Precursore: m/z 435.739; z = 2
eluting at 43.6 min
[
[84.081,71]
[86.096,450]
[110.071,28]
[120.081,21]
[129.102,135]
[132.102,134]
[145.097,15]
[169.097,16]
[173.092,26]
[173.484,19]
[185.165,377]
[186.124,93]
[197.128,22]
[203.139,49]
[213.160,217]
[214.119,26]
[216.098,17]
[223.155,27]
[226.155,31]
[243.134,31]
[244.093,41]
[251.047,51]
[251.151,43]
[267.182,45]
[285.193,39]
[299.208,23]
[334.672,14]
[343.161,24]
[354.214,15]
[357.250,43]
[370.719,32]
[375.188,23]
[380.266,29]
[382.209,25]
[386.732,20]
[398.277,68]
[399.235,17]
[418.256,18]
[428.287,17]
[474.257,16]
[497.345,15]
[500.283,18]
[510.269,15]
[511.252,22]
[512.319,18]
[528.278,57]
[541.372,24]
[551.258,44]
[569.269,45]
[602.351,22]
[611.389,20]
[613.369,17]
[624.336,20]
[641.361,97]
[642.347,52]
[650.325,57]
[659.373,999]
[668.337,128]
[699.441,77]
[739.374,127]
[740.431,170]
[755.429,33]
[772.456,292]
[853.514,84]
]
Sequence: HLGSSSVAL, probability 98%
PTMs: none; Elemental formula: C37H63N11O13; Monoisotopic mass: 869.4607 Da; Explained intensity: 24%; Cleavages seen: 4 of 8; Neutral mass: 869.463 Da
Peak annotations: 86.096 (Imm-L/I), 110.071 (Imm-H), 132.102 (y1), 203.139 (y2), 223.155 (a2), 251.151 (b2), 334.672 (b7 2+), 551.258 (b6-H2O), 569.269 (b6), 650.325 (b7-H2O), 668.337 (b7), 739.374 (b8)

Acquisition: The analysed material came from Homo sapiens. Experimental condition: run type: fraction series; strain: SK-N-MC expressing HLA-A*02:01; material: cells; health: Ewing sarcoma; treatment: untreated; extract: HLA class I peptides (bb7.2 immunoprecipitation); fraction: 6. Digestion enzyme: none used. Mass spectrometer: Orbitrap Fusion.